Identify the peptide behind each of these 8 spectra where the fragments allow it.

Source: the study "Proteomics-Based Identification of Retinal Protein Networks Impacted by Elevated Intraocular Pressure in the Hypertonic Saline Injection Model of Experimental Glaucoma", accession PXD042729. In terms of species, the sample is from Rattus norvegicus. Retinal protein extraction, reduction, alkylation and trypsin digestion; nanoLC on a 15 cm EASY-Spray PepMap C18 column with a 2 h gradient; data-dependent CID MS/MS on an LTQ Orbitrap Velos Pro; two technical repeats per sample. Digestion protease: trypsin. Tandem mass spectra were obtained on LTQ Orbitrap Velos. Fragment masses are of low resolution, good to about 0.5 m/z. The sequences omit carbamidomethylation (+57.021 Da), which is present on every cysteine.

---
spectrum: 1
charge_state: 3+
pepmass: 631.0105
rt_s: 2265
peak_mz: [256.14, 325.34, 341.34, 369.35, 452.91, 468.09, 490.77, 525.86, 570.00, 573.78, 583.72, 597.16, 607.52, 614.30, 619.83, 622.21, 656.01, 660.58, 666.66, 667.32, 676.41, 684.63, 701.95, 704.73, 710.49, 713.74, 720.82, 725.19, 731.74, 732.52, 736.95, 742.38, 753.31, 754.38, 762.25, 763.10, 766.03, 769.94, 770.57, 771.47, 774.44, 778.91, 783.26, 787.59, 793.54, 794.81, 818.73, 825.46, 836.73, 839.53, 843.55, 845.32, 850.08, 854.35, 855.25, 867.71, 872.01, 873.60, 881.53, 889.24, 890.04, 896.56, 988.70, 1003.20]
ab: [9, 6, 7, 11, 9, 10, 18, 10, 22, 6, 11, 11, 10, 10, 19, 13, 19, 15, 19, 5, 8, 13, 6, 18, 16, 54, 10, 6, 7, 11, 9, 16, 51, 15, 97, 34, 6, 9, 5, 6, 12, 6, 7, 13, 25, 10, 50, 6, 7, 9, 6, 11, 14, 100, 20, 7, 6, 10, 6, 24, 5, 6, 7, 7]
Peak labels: 753.31 (y7) | 583.72 (y11++) | 704.73 (y14++) | 762.25 (y15++) | 818.73 (y16++) | 854.35 (y17++) | 256.14 (b3) | 369.35 (b4) | 839.53 (b9) | 896.56 (b10) | 684.63 (b15++) | 570.00 (b12++ or y17+++) | 754.38 (y7 isotope)
Ranking: {"LAALN(+0.98)GKGLGEISAATEFK": 0.55}

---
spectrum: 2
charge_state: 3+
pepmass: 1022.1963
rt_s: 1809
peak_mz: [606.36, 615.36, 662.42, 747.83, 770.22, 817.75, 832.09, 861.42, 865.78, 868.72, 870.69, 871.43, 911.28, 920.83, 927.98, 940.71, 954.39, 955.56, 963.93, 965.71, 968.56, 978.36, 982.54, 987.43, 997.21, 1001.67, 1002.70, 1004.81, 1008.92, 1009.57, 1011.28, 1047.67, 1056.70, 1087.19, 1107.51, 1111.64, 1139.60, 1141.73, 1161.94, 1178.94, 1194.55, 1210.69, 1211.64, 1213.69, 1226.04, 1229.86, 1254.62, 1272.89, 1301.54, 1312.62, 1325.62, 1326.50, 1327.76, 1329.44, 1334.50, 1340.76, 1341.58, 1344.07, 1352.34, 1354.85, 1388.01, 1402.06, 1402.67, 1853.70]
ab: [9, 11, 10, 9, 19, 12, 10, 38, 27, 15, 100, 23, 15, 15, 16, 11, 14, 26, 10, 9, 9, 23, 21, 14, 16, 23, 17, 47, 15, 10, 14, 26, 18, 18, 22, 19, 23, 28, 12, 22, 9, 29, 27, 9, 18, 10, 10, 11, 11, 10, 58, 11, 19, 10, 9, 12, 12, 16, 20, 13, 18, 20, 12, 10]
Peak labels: 954.39 (y8) | 1211.64 (y10) | 1340.76 (y11) | 870.69 (y15++) | 1226.04 (y21++) | 1312.62 (y23++) | 982.54 (b10) | 1111.64 (b11) | 1210.69 (b12) | 1325.62 (b13) | 1402.06 (b26++) | 861.42 (y15-H2O++) | 1326.50 (b13 isotope) | 1341.58 (y11 isotope)
Ranking: {"SGLLAGDRLVEVN(+0.98)GENVEKETHQQVVSR": 0.85}

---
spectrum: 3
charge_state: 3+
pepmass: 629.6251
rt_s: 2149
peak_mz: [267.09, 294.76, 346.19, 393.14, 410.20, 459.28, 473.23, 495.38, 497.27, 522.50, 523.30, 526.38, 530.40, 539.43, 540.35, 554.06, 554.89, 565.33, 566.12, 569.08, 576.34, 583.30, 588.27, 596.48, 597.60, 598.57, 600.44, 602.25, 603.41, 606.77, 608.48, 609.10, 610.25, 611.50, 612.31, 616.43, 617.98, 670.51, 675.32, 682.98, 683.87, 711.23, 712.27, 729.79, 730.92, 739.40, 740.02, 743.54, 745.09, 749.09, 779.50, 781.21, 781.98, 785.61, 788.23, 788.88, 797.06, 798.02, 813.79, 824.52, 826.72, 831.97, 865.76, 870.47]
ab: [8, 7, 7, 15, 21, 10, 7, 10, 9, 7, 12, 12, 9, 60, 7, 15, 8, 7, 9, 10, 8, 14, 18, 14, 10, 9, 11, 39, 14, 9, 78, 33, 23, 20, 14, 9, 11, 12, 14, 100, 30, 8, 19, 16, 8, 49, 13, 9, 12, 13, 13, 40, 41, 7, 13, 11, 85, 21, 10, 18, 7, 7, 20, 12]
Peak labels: 393.14 (y3) | 609.10 (y5) | 779.50 (y7) | 539.43 (y10++) | 682.98 (y13++) | 739.40 (y14++) | 797.06 (y15++) | 870.47 (y16++) | 410.20 (b3) | 523.30 (b4) | 583.30 (b11++) | 267.09 (a2)
Ranking: {"M(+15.99)FDLN(+0.98)GDGKLGLSEMSR": 0.90}

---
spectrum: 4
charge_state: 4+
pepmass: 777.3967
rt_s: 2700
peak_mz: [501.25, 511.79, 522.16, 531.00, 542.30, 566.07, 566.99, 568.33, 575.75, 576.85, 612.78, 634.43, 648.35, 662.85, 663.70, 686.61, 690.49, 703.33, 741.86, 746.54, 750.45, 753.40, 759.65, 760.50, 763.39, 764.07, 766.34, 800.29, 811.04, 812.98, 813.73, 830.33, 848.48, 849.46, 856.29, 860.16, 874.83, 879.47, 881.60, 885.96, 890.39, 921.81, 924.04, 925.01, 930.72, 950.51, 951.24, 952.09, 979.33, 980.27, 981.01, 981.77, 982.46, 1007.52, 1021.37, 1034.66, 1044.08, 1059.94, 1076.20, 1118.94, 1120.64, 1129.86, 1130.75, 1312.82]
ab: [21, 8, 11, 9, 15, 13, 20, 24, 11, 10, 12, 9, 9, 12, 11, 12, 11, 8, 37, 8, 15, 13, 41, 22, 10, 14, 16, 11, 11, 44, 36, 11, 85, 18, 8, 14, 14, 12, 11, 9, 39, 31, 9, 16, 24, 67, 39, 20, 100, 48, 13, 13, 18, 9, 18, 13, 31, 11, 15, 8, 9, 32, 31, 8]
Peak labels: 686.61 (y6) | 812.98 (y14++) | 848.48 (y15++) | 921.81 (y16++) | 950.51 (y17++) | 979.33 (y18++) | 1129.86 (y21++) | 750.45 (b7) | 1021.37 (b10) | 575.75 (b11++) | 741.86 (b15++)
Ranking: {"YGKDATNVGDEGGFAPN(+0.98)ILENKEALELLK": 0.40, "YGKDATNVGDEGGFAPNILEN(+0.98)KEALELLK": 0.40}

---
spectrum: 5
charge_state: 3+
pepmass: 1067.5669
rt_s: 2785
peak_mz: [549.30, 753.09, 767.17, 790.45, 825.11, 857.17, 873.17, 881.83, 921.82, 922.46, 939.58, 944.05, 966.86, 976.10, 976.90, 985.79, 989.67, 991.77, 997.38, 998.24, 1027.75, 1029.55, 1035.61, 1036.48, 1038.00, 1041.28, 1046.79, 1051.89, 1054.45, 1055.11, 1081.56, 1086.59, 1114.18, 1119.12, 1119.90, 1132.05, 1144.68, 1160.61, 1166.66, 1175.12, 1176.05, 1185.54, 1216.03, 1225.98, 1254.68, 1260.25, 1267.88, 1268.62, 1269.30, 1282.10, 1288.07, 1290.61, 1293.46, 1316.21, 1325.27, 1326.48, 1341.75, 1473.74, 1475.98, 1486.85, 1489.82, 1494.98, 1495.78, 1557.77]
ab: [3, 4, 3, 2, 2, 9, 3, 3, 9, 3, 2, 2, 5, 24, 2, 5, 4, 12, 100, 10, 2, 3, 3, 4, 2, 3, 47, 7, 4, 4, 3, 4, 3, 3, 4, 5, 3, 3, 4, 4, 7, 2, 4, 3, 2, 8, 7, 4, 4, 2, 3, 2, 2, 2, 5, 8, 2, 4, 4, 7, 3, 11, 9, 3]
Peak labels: 549.30 (y4) | 857.17 (y15++) | 1175.12 (y21++) | 1267.88 (y23++) | 1325.27 (y24++) | 1494.98 (y27++) | 1341.75 (b13) | 1269.30 (b24++) | 1326.48 (b25++) | 921.82 (y25+++ or y16-H2O++)
Ranking: {"VIPELN(+0.98)GKLTGM(+15.99)AFRVPTPNVSVVDLTCR": 0.25, "VIPELNGKLTGM(+15.99)AFRVPTPN(+0.98)VSVVDLTCR": 0.15}

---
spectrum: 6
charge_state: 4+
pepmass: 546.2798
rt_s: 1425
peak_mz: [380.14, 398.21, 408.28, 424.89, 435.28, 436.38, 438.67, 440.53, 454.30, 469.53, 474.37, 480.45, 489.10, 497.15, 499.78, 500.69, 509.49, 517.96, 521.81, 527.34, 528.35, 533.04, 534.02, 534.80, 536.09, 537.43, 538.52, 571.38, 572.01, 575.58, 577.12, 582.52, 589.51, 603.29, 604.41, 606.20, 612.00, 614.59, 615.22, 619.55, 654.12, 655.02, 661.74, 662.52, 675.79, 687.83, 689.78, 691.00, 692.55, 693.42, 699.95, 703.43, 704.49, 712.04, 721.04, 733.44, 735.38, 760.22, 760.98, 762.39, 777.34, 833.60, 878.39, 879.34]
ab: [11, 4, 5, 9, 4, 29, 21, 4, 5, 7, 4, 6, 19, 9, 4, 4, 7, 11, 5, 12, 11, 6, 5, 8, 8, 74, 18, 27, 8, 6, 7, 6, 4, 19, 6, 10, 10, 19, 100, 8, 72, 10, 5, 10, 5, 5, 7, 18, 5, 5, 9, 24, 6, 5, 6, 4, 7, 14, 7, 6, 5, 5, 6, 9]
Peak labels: 733.44 (y8) | 424.89 (y9++) | 654.12 (y13++) | 436.38 (y13+++) | 703.43 (y14++) | 777.34 (b7) | 438.67 (b8++) | 489.10 (y10++ or b9++) | 603.29 (y12++ or b11++) | 760.22 (y15++ or b7-NH3)
Ranking: {"EKGADYLVTEVEN(+0.98)GGSLGSKK": 0.75}

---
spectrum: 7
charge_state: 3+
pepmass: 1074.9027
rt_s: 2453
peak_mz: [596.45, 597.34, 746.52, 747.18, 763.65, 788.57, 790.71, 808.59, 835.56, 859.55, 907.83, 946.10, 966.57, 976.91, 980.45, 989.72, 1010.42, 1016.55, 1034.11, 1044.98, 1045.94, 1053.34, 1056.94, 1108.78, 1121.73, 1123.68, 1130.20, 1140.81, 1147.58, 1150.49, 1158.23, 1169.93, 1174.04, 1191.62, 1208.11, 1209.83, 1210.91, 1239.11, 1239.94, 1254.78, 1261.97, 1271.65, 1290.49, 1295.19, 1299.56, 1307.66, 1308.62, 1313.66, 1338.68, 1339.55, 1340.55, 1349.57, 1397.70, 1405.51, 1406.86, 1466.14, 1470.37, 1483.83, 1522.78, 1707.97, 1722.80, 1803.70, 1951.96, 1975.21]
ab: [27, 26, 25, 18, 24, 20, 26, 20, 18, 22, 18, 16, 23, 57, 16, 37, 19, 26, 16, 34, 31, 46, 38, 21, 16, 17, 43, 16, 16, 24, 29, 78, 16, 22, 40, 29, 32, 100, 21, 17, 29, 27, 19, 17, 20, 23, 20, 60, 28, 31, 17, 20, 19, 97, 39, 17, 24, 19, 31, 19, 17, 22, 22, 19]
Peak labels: 596.45 (y6) | 808.59 (y8) | 1121.73 (y11) | 1338.68 (y13) | 790.71 (y15++) | 1951.96 (y18) | 976.91 (y18++) | 1239.11 (y23++) | 1295.19 (y24++) | 1405.51 (y26++) | 746.52 (b7) | 1108.78 (b20++) | 1158.23 (b21++) | 1313.66 (b24++) | 1397.70 (b26++)
Ranking: {"ANVKGYLGPEQLPDCLKGCDVVVIPAGVPR selected as M+1": 0.50, "AN(+0.98)VKGYLGPEQLPDCLKGCDVVVIPAGVPR": 0.20, "ANVKGYLGPEQ(+0.98)LPDCLKGCDVVVIPAGVPR": 0.15}

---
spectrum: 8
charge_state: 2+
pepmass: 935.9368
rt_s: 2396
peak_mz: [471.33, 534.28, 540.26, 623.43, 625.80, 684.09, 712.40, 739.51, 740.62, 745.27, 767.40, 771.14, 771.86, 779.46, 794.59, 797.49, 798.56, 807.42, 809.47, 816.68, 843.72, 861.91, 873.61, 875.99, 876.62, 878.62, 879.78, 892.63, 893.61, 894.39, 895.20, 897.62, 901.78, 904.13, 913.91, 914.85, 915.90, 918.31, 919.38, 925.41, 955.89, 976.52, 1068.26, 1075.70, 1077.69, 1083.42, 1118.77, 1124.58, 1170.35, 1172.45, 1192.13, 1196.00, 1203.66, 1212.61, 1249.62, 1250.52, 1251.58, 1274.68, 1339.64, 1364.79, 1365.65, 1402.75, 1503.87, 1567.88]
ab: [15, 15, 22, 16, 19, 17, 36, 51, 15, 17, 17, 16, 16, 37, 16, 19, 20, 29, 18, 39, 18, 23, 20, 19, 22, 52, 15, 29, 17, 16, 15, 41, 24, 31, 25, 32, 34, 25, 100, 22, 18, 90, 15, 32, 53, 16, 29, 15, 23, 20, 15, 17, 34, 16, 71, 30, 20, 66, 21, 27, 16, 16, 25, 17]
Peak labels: 779.46 (y7) | 892.63 (y8) | 1077.69 (y10) | 1249.62 (y12) | 1364.79 (y13) | 739.51 (y14++) | 893.61 (y8 isotope) | 1250.52 (y12 isotope) | 1365.65 (y13 isotope)
Ranking: {"MFDLN(+0.98)GDGKLGLSEMSR": 0.75}